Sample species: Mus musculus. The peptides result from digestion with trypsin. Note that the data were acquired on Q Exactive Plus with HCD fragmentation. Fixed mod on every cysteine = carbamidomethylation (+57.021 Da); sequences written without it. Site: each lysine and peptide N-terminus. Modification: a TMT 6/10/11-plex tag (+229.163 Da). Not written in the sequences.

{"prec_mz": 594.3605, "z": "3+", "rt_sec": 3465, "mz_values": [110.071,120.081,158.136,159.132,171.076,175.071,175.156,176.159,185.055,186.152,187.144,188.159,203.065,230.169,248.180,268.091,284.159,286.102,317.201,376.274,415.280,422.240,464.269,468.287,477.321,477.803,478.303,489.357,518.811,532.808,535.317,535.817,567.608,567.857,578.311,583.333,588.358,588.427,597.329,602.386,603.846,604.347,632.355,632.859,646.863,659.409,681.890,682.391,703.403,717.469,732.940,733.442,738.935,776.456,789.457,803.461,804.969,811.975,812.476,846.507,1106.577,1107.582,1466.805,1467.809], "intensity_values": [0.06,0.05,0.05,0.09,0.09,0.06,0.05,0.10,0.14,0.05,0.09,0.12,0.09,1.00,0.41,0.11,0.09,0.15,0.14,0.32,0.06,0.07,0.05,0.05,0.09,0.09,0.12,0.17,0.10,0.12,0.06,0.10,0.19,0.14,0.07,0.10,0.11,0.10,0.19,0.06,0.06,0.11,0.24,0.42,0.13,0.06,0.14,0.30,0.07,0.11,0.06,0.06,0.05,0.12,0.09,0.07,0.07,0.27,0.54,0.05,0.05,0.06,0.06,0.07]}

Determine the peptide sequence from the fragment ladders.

Neutral mass 1780.060 Da (precursor m/z 594.3605, 3+).

y ions, from the C-terminus, starting at water plus a proton (19.018):
y1 376.274: +357.256 = K(+229.16)
y2 489.357: +113.083 = L/I
y3 588.427: +99.070 = V
y4 717.469: +129.042 = E
y5 846.507: +129.038 = E
The whole peptide (MH+) lies 934.56 above the last y ion, matching residues left unassigned

b ladder, read from the N-terminal end, beginning with a proton (1.007):
b1 317.201: +316.194 = S with the terminal +229.16
b2 464.269: +147.068 = F
b3 578.311: +114.042 = N

b 578.311 plus y 846.507 differs from the neutral mass plus two protons by 357.26 = K(+229.16)

Peptide matched to the spectrum: SFNKEEVLK, computed mass 1780.070 Da. The mass differences alone cannot distinguish L from I.

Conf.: secure
Fragment matches: immonium F at 120.081; whole tag at 230.169; b1 at 317.201; y1 at 376.274; b2 at 464.269; b4(2+) at 468.287; y2 at 489.357; b5(2+) at 532.808; b3 at 578.311; p-H2O(3+) at 588.358; y3 at 588.427; b6(2+) at 597.329; y6(2+) at 602.386; b7(2+) at 646.863; y7(2+) at 659.409; b8(2+) at 703.403; y4 at 717.469; y8(2+) at 732.940; y8(2+) M+1 at 733.442; y5 at 846.507